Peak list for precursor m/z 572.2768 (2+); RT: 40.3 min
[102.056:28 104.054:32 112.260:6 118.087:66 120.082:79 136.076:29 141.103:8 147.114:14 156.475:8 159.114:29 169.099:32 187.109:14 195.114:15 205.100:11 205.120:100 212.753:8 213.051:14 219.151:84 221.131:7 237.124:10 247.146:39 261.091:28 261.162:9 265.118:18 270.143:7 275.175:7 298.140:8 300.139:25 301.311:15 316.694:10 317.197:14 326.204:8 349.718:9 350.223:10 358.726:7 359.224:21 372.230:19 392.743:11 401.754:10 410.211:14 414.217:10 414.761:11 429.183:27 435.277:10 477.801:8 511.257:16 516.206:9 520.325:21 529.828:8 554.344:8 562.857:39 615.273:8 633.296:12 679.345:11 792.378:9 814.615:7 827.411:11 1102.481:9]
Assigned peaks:
- y1 +V, 118.087
- y2 +S, 205.120
- y6, 633.296
- b2 +FV, 247.146
- b3 +Y, 410.211
- b4 +T, 511.257
- b6 +PA, 679.345
- y2-H2O, 187.109
- b7-H2O, 792.378
- a2, 219.151
- int(PA-CO), 141.103
- int(PA), 169.099
- int(YT-CO), 237.124
- int(ME), 261.091
- int(YT), 265.118
- int(PAM), 300.139
- int(PAME), 429.183
- E immonium, 102.056
- M immonium, 104.054
- F immonium, 120.082
- Y immonium, 136.076
Proposed peptides:
1. FVYTPAMESV, secure
Elemental formula: C53H78N10O16S
Precursor error: +6.3 ppm
Explained intensity: 61%
Cleavages seen: 6 of 9
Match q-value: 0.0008
Species: Homo sapiens

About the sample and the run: Material from Homo sapiens was analysed. Conditions of this sample: material: explant culture medium; clinical group: normal (Collins grade 0-1); treatment: mechanical injury + TNF-alpha/IL-6/sIL-6R; dose: 60% strain impact; 25 ng/mL TNF-alpha + 50 ng/mL IL-6 + 250 ng/mL sIL-6R; time: pooled medium days 3-21; medium: low-glucose phenol red-free DMEM. Digestion protease: trypsin. The measurements used Q Exactive HF-X as the mass spectrometer and HCD for fragmentation.